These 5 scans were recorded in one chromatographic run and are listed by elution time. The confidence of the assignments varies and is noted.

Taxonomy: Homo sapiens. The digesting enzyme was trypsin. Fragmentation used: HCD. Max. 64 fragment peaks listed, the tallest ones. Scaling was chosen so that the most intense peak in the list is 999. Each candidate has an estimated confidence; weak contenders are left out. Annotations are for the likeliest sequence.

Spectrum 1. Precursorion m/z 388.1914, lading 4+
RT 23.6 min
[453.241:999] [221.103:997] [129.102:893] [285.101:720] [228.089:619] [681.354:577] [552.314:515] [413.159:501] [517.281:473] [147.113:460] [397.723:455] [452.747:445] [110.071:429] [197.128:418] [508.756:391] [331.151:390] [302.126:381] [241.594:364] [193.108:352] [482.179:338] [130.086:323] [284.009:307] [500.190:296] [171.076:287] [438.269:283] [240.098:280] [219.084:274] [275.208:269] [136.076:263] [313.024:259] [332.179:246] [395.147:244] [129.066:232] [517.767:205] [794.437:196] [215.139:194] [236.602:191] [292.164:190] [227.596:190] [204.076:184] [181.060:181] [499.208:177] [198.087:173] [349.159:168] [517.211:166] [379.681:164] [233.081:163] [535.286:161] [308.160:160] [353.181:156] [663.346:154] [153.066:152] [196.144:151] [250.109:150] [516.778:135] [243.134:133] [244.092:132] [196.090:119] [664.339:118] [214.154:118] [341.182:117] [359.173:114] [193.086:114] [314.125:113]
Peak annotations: 453.241 (y7-NH3^2), 221.103 (b2-CH4SO), 129.102 (y1-H2O), 285.101 (b2), 681.354 (y5), 552.314 (y4), 413.159 (b3), 147.113 (y1), 397.723 (y6^2), 452.747 (y7-H2O^2), 110.071 (Imm-H), 241.594 (b4-H2O^2), 482.179 (b4-H2O), 130.086 (y1-NH3), 500.190 (b4), 438.269 (y3), 275.208 (y2), 136.076 (Imm-Y), 332.179 (y5-H2O^2), 395.147 (b3-H2O), 794.437 (y6), 215.139 (int(LE-CO)), 292.164 (int(YK)), 349.159 (b3-CH4SO), 535.286 (y4-NH3), 663.346 (y5-H2O), 516.778 (y8-H2O^2), 243.134 (int(LE)), 244.092 (int(EN)), 341.182 (y5^2)
Sequence: HM(ox)QSQQLENYKK
Reliability: almost certain, 99%
Matched intensity: 59%
Protein match: Dysbindin (DTNBP1, Q96EV8)
Species: Homo sapiens
Measured neutral mass: 1548.736 Da

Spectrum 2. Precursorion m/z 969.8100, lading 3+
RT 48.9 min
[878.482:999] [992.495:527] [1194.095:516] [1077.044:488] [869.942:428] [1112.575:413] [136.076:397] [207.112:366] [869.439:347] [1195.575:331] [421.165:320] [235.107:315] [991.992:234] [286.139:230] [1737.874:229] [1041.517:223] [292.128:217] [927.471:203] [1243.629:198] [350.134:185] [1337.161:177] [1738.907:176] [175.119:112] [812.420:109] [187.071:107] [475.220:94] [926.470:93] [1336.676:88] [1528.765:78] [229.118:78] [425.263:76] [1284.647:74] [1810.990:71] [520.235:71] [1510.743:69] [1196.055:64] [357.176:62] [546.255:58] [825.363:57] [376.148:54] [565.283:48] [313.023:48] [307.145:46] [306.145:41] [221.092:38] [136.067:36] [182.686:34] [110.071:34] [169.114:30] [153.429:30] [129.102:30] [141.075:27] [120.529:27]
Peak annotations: 878.482 (y7), 992.495 (y16^2+i), 1194.095 (y20^2), 1077.044 (y18^2), 869.942 (y14^2+i), 1112.575 (y19^2), 136.076 (Imm-Y), 207.112 (a2), 869.439 (y14^2), 421.165 (b4), 235.107 (b2), 991.992 (y16^2), 286.139 (int(GEV)), 1737.874 (y14), 1041.517 (y17^2), 292.128 (b3), 1243.629 (y21^2), 350.134 (int(YGE)), 175.119 (y1), 812.420 (y13-NH3^2), 187.071 (int(GE)), 926.470 (y15^2), 1336.676 (y23^2), 229.118 (int(EV)), 425.263 (y3), 1284.647 (y10), 520.235 (b5), 1510.743 (y12-NH3), 357.176 (int(INE)), 825.363 (b8), 306.145 (int(YAA)), 221.092 (int(YG)), 110.071 (Imm-H)
Sequence: AYGEVYAAVMNPINEYKDPENILHR picked at isotope +1
Reliability: highly likely, 90%
Matched intensity: 82%
Protein match: Conserved oligomeric Golgi complex subunit 6 (COG6, Q9Y2V7)
Species: Homo sapiens
Measured neutral mass: 2906.408 Da (M+1 peak)

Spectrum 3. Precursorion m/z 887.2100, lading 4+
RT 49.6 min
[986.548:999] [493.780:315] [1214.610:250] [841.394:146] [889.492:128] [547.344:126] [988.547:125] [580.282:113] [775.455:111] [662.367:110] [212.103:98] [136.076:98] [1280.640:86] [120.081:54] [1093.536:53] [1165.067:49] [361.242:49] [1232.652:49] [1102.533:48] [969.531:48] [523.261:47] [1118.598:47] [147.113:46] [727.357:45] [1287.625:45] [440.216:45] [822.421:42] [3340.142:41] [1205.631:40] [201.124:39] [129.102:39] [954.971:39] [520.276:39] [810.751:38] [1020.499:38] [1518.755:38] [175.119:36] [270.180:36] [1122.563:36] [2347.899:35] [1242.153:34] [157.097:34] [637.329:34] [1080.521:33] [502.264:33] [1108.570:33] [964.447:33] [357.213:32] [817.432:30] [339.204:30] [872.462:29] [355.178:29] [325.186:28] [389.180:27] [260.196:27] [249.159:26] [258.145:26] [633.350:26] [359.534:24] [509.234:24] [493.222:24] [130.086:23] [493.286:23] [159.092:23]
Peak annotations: 986.548 (y9), 493.780 (y9^2), 1214.610 (b22^2), 889.492 (y8), 547.344 (y5), 775.455 (y7), 662.367 (y6), 212.103 (int(PN)), 136.076 (Imm-Y), 361.242 (y3), 969.531 (y9-NH3), 147.113 (y1), 440.216 (int(YIY)), 201.124 (int(LS)), 129.102 (a2), 520.276 (b5), 270.180 (b3), 157.097 (b2), 502.264 (b5-H2O), 357.213 (b4), 339.204 (b4-H2O), 872.462 (y8-NH3), 325.186 (int(PNL)), 260.196 (y2), 258.145 (int(GLS)), 130.086 (y1-NH3)
Sequence: VGLSYIYNTVQQHKPEQGSLANMPNLDSVTLK picked at isotope +1
Reliability: more likely than not, 70%
Runners-up: VGLSYIYN(deam)TVQQHKPEQGSLANMPNLDSVTLK [less likely, 10%]; anything else [less likely, 20%]
Measured neutral mass: 3544.811 Da (M+1 peak)

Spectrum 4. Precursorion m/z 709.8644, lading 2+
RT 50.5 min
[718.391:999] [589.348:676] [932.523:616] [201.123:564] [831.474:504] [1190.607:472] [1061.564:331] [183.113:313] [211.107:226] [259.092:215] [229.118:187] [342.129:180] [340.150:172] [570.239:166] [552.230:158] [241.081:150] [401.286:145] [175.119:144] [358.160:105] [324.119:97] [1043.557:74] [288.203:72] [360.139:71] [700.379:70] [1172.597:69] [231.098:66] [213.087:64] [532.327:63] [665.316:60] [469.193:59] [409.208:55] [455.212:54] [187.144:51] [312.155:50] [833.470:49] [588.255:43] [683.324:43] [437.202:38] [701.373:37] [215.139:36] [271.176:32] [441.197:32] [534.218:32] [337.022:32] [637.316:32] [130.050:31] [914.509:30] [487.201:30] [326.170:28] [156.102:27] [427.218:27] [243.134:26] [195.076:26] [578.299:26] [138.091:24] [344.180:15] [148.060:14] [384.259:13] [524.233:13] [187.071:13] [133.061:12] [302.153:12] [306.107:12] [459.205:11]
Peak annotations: 718.391 (y6), 589.348 (y5), 932.523 (y8), 201.123 (a2), 831.474 (y7), 1190.607 (y10), 1061.564 (y9), 211.107 (b2-H2O), 259.092 (int(EE)), 229.118 (b2), 342.129 (int(EET-H2O)), 340.150 (b3-H2O), 570.239 (b5-H2O), 241.081 (int(EE-H2O)), 401.286 (y3), 175.119 (y1), 358.160 (b3), 1043.557 (y9-H2O), 288.203 (y2), 360.139 (int(EET)), 700.379 (y6-H2O), 1172.597 (y10-H2O), 231.098 (int(ET)), 213.087 (int(ET-H2O)), 532.327 (y4), 469.193 (b4-H2O), 187.144 (int(TI-CO)), 588.255 (b5), 683.324 (b6-H2O), 215.139 (int(TI)), 271.176 (y2-NH3), 914.509 (y8-H2O), 487.201 (b4), 326.170 (int(ETI-H2O)), 243.134 (int(IE)), 344.180 (int(ETI)), 384.259 (y3-NH3), 187.071 (int(EG)), 302.153 (int(GML)), 459.205 (a4)
Sequence: EVEETIEGMLLR
Reliability: almost certain, 99%
Matched intensity: 85%
Protein match: Breast carcinoma-amplified sequence 4 (BCAS4, Q8TDM0)
Species: Homo sapiens
Measured neutral mass: 1417.714 Da

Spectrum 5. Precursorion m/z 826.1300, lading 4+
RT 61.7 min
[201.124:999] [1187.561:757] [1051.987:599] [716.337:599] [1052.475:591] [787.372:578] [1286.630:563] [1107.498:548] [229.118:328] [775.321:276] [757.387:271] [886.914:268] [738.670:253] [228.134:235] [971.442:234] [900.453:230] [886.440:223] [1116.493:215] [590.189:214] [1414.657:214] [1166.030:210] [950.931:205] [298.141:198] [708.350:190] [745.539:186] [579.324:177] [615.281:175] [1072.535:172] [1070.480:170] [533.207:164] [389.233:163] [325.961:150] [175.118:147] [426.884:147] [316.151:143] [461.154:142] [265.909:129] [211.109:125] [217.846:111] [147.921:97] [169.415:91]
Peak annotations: 201.124 (a2), 1187.561 (y11), 1051.987 (y19^2), 716.337 (y6), 1052.475 (b11-H2O), 787.372 (y7), 1286.630 (y12), 1107.498 (y20-H2O^2), 229.118 (b2), 775.321 (b8), 757.387 (y14^2), 228.134 (int(VQ)), 971.442 (b10), 900.453 (y8), 886.440 (y16^2), 1116.493 (y20^2), 1166.030 (y21^2), 950.931 (y17^2), 298.141 (b3-H2O), 615.281 (y5), 1072.535 (y10), 1070.480 (b11), 175.118 (y1), 316.151 (b3), 461.154 (int(Q(deam)SDE)), 211.109 (b2-H2O)
Sequence: DISEGGESPVVQ(deam)SDEEEVQVDTALATSHTDR
Reliability: about even, 45%
Runners-up: DISEGGESPVVQSDEEEVQ(deam)VDTALATSHTDR [less likely, 30%]; DISEGGESPVVQSDEEEVQVDTALATSHTDR picked at isotope +1 [less likely, 20%]
Protein match: Dysbindin (DTNBP1, Q96EV8)
Species: Homo sapiens
Measured neutral mass: 3300.491 Da